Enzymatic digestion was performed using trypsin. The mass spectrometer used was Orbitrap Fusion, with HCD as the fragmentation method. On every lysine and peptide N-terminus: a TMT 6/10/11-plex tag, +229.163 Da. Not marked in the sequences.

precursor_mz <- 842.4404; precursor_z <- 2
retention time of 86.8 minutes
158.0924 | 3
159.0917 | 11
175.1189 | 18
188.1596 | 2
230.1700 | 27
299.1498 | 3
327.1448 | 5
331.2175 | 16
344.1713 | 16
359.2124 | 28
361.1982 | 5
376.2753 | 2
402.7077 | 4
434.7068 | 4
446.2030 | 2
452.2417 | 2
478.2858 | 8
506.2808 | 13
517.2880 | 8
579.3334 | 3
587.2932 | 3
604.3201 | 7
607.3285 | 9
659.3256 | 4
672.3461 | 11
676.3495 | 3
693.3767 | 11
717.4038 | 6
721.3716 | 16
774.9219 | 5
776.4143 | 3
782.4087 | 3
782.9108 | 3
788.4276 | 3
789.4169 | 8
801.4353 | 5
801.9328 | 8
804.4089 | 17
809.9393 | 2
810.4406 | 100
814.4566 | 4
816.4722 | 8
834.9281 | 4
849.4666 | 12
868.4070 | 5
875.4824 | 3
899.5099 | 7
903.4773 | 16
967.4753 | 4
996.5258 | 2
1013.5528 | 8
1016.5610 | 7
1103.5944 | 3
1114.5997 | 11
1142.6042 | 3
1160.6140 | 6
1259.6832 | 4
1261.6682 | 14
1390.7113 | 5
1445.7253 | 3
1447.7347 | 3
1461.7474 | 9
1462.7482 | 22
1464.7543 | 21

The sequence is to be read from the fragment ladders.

For precursor m/z 842.4404 and charge 2+: neutral mass 1682.866 Da.

Start at 19.018 (water plus a proton) and follow the y series from the C-terminus:
y1 175.1189: +156.1011 = R
y2 361.1982: +186.0793 = W
y? 517.2880: +156.0898 = tentatively R, or G + V, order unknown
y? 604.3201: +87.0321 = S
y? 717.4038: +113.0837 = L/I
y? 816.4722: +99.0684 = V
The gap from the last y ion to the whole peptide (MH+) is 867.40, which corresponds to a gap that this step does not resolve

b ladder as read from the N-terminus, with a proton (1.007) as the base:
b1 359.2124: +358.2051 = E with the terminal +229.16
b2 506.2808: +147.0684 = F
b3 607.3285: +101.0477 = T
b4 721.3716: +114.0431 = N
b5 868.4070: +147.0354 = M(+15.99)
b6 967.4753: +99.0683 = V

Reading, N- to C-terminus: EFTNM[+15.9949]VLS{156.0898}WR (unresolved stretches are given as masses). I and L are not distinguished.

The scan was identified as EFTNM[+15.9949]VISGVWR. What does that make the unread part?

156.0898 Da is GV, whose residues add up to 156.090.
Peptide mass: 1682.865 Da (calculated).

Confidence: 99%
Ions assigned: y1-NH3 at 158.0924, immonium W at 159.0917, y1 at 175.1189, intact tag at 230.1700, a1 at 331.2175, y2-NH3 at 344.1713, b1 at 359.2124, y2 at 361.1982, a2 at 478.2858, b2 at 506.2808, y4 at 517.2880, a3 at 579.3334, y5-NH3 at 587.2932, y5 at 604.3201, b3 at 607.3285, a4 at 693.3767, y6 at 717.4038, b4 at 721.3716, b5-CH4SO at 804.4089, p-CH4SO^2 at 810.4406, y7 at 816.4722, b5 at 868.4070, y8-CH4SO at 899.5099, b6-CH4SO at 903.4773, b6 at 967.4753, y9-CH4SO at 1013.5528, b7-CH4SO at 1016.5610, b8-CH4SO at 1103.5944, y10-CH4SO at 1114.5997, b9-CH4SO at 1160.6140, b10-CH4SO at 1259.6832, y11-CH4SO at 1261.6682